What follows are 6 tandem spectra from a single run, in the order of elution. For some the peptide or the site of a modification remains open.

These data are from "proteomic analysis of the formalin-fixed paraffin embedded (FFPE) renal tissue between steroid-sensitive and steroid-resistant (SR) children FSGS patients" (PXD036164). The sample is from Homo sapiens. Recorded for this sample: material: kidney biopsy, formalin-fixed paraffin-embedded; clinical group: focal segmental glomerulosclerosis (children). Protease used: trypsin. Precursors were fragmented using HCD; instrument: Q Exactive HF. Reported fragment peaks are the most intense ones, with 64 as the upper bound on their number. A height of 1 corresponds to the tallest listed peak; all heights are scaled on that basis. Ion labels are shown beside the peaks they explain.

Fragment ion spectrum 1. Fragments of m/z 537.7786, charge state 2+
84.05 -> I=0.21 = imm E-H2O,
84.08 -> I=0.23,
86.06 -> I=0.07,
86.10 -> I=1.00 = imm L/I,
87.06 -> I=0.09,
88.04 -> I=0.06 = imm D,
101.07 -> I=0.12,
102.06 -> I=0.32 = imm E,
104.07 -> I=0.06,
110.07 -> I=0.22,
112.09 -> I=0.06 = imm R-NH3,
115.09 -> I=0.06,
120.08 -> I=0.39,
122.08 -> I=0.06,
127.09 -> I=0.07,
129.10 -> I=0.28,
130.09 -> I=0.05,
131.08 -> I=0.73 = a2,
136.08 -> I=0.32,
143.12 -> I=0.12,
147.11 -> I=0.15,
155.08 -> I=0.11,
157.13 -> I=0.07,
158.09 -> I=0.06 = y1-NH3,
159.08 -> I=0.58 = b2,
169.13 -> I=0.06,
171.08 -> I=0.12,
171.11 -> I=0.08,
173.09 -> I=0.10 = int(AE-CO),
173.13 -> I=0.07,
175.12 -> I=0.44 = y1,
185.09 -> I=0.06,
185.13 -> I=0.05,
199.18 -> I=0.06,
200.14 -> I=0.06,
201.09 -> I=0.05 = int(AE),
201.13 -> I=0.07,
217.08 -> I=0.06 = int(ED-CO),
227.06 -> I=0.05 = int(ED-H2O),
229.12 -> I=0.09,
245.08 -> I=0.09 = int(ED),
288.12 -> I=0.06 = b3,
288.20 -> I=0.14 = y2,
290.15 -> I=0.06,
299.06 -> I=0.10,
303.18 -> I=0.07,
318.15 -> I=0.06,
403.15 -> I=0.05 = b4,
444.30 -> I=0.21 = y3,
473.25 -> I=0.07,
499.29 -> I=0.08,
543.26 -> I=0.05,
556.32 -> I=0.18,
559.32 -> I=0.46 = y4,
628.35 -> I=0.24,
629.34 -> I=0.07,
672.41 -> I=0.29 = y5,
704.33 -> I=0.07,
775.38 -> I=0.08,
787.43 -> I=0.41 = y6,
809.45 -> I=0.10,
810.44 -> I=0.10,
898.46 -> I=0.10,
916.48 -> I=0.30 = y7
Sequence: SAEDLDK[Formyl]LR
Match probability: 0.90
Elemental formula: C44H75N13O18

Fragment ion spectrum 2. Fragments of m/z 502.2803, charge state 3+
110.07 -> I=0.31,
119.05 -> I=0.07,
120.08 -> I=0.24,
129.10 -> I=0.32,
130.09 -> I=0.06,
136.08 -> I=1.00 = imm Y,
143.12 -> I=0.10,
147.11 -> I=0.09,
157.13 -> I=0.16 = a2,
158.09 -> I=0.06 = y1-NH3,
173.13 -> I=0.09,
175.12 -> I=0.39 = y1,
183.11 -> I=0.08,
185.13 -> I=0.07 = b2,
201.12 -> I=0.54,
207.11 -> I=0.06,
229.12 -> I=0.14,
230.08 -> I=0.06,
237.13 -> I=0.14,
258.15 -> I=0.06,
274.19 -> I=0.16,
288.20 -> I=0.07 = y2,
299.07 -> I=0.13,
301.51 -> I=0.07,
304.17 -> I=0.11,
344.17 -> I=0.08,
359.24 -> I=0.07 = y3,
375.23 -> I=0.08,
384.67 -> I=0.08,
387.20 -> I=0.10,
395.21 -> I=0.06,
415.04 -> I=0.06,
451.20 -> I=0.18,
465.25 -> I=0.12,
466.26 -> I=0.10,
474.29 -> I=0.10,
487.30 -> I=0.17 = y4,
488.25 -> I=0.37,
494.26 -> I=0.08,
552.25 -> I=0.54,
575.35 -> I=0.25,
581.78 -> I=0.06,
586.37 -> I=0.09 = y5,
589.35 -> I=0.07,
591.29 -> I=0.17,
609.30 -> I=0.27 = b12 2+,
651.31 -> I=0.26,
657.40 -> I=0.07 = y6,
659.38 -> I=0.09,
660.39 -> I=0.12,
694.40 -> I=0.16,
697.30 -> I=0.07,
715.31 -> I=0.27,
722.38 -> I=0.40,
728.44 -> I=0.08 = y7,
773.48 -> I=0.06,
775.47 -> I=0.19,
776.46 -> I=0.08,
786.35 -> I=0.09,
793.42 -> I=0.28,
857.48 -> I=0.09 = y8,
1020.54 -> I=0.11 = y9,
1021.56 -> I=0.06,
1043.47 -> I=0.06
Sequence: LAGDKYQ[Deamidated]AAVQALR
Match probability: 0.99
Elemental formula: C66H109N19O21

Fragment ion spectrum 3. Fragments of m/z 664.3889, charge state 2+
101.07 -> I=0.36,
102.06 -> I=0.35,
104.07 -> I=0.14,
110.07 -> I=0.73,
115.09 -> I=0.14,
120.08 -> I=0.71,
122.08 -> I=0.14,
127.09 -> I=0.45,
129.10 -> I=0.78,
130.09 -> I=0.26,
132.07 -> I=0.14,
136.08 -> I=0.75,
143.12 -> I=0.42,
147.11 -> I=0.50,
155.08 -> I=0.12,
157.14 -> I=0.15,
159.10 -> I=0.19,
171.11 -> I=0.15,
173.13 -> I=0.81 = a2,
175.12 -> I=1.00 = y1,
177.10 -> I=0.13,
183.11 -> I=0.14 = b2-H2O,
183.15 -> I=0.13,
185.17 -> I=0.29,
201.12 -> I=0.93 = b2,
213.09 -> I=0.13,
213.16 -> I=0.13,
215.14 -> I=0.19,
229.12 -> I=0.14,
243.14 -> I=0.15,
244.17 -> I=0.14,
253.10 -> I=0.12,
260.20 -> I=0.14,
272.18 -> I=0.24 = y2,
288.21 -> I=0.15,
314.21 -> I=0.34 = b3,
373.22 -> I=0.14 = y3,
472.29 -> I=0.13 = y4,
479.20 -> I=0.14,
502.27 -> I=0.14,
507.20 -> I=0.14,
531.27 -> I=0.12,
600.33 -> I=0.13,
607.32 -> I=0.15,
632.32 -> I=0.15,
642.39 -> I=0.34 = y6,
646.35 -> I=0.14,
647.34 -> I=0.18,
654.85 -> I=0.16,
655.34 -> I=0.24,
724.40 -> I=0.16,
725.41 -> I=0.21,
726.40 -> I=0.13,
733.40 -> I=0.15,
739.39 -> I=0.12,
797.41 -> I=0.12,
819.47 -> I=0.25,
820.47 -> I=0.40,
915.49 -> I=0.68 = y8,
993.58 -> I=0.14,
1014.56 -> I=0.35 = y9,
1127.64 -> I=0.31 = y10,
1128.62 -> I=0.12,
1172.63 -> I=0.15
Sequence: TVLVSE[Carbamidomethyl]GIVTPR
Match probability: 0.75
Not ruled out: another sequence or form - 0.25

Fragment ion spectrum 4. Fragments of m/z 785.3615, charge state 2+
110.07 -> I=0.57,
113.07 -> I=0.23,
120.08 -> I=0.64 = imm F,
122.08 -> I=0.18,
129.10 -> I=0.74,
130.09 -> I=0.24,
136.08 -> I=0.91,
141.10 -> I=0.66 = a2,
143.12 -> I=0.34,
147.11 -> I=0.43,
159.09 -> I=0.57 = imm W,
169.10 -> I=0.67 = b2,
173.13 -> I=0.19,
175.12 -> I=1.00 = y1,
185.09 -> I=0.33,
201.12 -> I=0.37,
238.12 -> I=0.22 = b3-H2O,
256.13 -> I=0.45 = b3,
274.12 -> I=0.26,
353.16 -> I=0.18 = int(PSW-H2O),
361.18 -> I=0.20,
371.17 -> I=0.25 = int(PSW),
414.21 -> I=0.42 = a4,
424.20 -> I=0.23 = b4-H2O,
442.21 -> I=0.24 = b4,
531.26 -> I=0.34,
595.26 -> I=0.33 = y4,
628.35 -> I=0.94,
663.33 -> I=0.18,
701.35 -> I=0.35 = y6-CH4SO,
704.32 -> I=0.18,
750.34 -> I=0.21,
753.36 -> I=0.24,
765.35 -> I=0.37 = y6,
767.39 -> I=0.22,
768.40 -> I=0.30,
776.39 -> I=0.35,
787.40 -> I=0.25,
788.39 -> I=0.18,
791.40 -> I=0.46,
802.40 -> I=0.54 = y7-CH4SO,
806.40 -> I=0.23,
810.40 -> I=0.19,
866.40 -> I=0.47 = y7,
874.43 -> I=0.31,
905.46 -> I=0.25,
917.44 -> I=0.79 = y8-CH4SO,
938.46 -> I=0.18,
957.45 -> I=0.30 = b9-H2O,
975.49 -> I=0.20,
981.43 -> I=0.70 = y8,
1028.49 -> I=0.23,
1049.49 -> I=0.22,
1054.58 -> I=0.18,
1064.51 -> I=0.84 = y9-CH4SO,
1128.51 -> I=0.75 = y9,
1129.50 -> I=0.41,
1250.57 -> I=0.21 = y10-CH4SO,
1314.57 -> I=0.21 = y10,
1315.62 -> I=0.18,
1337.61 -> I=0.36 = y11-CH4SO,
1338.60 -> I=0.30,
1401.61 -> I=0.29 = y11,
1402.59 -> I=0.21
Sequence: APSWFDTGLSE[Carbamidomethyl]M[Oxidation]R
Match probability: 0.70
Not ruled out: another sequence or form - 0.30

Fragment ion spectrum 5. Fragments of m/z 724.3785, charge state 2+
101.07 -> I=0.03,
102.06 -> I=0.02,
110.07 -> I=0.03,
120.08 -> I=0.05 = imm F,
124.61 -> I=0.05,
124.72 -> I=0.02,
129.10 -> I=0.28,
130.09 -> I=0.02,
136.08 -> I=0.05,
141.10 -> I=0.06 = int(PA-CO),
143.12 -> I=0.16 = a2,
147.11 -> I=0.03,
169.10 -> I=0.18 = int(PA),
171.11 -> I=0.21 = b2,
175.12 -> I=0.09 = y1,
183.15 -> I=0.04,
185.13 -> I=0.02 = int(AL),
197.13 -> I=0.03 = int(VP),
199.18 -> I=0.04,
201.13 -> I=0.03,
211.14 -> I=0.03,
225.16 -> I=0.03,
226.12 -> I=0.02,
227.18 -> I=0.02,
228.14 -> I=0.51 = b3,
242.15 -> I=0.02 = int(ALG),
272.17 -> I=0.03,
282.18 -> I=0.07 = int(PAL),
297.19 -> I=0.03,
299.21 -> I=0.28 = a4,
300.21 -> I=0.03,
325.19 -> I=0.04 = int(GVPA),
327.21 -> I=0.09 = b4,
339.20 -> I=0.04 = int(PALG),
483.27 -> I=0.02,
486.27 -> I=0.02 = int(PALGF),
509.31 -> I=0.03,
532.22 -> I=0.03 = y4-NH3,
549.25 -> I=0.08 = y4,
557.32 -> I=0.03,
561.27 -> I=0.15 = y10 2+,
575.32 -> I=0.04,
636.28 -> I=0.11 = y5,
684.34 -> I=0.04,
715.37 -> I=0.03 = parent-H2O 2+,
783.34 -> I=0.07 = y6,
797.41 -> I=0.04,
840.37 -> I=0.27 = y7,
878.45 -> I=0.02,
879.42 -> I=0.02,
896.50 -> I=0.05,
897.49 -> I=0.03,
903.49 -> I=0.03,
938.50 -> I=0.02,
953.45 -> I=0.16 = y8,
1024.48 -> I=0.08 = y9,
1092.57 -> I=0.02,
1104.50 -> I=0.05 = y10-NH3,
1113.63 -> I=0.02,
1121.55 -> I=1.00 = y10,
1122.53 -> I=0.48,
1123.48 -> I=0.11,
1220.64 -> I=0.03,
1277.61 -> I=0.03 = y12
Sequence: AVGVPALGFSPM[Dioxidation]NR
Match probability: 0.85
Not ruled out: another sequence or form - 0.15
Elemental formula: C63H102N18O19S

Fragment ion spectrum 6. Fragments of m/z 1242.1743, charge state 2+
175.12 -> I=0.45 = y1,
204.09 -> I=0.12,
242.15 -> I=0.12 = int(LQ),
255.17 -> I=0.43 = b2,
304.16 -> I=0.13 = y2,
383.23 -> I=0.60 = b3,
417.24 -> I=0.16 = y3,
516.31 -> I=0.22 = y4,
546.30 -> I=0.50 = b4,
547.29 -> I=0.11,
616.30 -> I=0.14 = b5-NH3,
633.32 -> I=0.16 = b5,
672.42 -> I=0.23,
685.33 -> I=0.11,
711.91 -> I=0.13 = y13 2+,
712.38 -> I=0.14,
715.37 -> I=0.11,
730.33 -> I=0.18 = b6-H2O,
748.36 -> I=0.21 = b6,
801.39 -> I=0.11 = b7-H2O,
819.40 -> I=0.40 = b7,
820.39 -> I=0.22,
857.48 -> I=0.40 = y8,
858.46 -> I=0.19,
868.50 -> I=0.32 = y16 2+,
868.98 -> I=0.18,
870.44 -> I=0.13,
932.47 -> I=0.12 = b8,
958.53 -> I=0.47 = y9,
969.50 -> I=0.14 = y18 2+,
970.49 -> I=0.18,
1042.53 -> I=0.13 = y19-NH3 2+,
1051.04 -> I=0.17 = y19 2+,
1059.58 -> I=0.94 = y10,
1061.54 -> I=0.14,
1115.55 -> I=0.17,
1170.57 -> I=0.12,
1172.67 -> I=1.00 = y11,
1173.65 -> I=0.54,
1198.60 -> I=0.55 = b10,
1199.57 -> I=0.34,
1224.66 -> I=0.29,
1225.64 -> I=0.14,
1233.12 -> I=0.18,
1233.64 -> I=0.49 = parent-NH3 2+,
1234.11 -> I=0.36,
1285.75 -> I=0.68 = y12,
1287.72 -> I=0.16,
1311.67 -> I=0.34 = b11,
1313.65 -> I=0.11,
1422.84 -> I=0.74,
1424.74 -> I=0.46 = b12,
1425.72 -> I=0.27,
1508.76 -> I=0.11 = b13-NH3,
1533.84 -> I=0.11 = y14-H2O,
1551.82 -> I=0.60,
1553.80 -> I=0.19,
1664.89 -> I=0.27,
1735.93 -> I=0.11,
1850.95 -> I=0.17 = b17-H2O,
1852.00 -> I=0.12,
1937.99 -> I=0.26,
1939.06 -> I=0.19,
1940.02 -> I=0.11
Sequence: [Formyl]-LLQYSDALEHLLTTGQGVVLER
Match probability: 0.90
Elemental formula: C110H179N29O36